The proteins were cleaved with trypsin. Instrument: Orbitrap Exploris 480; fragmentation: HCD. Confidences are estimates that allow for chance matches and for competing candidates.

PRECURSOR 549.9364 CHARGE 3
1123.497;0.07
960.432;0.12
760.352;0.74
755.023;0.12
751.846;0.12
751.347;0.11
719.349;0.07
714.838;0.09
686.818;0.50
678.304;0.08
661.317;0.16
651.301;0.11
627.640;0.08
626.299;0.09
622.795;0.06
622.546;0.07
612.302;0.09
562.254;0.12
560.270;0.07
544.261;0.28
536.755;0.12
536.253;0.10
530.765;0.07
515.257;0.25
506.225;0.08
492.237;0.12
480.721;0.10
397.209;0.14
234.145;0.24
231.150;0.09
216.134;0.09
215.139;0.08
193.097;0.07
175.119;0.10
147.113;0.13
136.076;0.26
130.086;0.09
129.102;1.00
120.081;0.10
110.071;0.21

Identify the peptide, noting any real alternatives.
1) KFAFERDGHYYSK: 99%

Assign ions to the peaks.
110.071: Imm-H | 120.081: Imm-F | 129.102: y1-H2O | 130.086: y1-NH3 | 136.076: Imm-Y | 147.113: y1 | 216.134: y2-H2O | 234.145: y2 | 397.209: y3 | 536.253: b9-NH3 2+ | 536.755: b9-NH3 2+ 13C | 544.261: precursor-NH3 3+ | 560.270: y4 | 626.299: b10 2+ | 651.301: y10 2+ | 678.304: y11-NH3 2+ | 686.818: y11 2+ | 751.347: b12 2+ | 751.846: y12-NH3 2+ | 760.352: y12 2+